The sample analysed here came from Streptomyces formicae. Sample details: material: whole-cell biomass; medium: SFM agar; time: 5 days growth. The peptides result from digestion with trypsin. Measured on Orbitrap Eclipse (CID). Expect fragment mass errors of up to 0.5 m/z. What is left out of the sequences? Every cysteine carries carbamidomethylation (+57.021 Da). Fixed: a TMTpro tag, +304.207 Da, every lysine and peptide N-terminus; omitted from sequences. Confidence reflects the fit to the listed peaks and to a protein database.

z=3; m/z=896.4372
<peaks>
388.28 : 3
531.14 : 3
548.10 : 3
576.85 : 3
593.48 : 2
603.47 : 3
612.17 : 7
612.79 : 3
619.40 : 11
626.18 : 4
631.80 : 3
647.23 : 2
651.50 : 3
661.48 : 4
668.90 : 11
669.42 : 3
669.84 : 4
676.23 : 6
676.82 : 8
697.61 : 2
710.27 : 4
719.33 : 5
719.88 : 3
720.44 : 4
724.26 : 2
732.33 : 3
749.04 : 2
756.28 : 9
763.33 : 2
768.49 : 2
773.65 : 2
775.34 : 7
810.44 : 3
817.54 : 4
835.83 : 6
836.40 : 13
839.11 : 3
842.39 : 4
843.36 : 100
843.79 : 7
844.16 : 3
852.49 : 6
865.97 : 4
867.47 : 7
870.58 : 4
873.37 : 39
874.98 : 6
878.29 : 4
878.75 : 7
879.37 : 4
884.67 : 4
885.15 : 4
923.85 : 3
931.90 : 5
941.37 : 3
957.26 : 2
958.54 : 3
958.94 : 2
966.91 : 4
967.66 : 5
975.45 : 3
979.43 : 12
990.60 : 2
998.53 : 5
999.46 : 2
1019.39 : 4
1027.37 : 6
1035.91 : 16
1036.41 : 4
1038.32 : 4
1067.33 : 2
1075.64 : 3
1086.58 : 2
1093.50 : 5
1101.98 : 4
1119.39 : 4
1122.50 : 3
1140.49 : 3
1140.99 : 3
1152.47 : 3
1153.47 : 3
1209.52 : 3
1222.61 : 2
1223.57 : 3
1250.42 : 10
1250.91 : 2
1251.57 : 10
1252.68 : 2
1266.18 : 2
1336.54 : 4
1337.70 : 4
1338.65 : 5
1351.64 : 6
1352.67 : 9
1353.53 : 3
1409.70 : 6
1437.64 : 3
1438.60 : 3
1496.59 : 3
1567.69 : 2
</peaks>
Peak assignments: y10 = 1153.47 | y11 +P = 1250.42 | y12 +T = 1351.64 | b6 = 941.37 | b7 +G = 998.53 | b9 +PG = 1152.47 | b10 +A = 1223.57 | b11 +I = 1336.54 | b11 2+ = 668.90 | b12 +T = 1437.64 | y16-H2O 2+ = 836.40 | b7 M+1 = 999.46 | b11 M+1 = 1337.70 | b12 M+1 = 1438.60
Assignment: EGYEGTGPGAITPDGCAVELYAR (good)
Chemical formula: C110[13C]7H180N28[15N]2O40S
Precursor error: +1.1 ppm
Explained intensity: 13%
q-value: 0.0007
Stretches of unproven order: E1-T6, P8-G9, D14-R23